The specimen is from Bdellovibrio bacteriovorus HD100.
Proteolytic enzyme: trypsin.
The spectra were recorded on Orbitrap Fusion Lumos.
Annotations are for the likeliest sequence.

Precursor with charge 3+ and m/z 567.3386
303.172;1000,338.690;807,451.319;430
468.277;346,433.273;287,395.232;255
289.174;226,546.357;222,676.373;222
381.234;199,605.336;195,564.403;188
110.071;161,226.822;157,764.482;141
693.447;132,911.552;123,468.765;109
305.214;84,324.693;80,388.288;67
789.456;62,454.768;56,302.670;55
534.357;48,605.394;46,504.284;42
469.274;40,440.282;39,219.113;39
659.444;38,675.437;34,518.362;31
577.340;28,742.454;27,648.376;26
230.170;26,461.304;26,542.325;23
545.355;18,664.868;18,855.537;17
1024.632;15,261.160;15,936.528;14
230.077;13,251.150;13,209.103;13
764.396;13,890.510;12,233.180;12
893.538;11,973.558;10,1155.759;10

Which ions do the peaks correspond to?
451.319 (y1 +K(tmtpro)) | 564.403 (y2 +I) | 693.447 (y3 +E) | 764.482 (y4 +A) | 911.552 (y5 +F) | 1024.632 (y6 +I) | 468.277 (b1 +(tmtpro)-Y) | 605.336 (b2 +H) | 303.172 (b2(2+)) | 676.373 (b3 +A) | 338.690 (b3(2+)) | 789.456 (b4 +I) | 395.232 (b4(2+)) | 936.528 (b5 +F) | 468.765 (b5(2+)) | 504.284 (b6(2+) +A) | 675.437 (y3-H2O) | 893.538 (y5-H2O) | 440.282 (a1) | 577.340 (a2) | 648.376 (a3) | 209.103 (internal-HA) | 219.113 (internal-FA) | 261.160 (internal-IF) | 110.071 (imm. H) | 305.214 (whole tag)

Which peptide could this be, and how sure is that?
(tmtpro)-YHAIFAEIK(tmtpro)
Confidence: 0.99

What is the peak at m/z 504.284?
The peak at m/z 504.284 belongs to b6(2+), i.e. the first 6 residues (YHAIFA), charge 2+.

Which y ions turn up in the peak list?
y1, y2, y3, y4, y5 and y6.

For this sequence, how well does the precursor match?
m/z calculated: 567.3391. Resulting error: -0.9 ppm.